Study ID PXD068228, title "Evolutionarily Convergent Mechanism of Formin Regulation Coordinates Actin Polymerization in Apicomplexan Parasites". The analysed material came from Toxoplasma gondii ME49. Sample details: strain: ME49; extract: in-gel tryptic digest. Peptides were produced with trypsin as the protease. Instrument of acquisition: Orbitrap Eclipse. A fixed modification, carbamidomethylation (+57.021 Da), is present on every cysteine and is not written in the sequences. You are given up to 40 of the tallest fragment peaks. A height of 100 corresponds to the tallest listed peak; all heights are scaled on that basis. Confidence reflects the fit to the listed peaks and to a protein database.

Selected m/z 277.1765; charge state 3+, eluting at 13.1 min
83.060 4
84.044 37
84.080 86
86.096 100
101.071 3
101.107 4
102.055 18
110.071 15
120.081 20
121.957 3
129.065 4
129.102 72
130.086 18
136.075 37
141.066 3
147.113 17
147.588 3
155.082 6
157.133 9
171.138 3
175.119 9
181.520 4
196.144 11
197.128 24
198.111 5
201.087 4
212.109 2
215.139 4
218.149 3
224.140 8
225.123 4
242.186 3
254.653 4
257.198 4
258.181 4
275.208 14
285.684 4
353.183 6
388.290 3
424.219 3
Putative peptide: QLEAIKK
ID confidence: fairly high, 90%
Molecular formula: C37H68N10O11; Calculated monoisotopic mass: 828.5069 Da; Precursor mass error: +0.9 ppm; Share of listed intensity explained: 69%; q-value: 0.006; Protein's organism: Toxoplasma gondii; Measured neutral mass: 828.508 Da; Order not shown by the fragments: Q1-A4
Peak labels: imm. E-H2O 84.044 | imm. K-NH3 84.080 | imm. L/I 86.096 | a1 101.071 | imm. K 101.107 | imm. E 102.055 | y1-H2O 129.102 | y1-NH3 130.086 | y1 147.113 | b2-H2O 224.140 | b2-NH3 225.123 | y2-H2O 257.198 | y2-NH3 258.181 | y2 275.208 | y5-H2O++ 285.684 | b3-H2O 353.183 | y3 388.290 | b4-H2O 424.219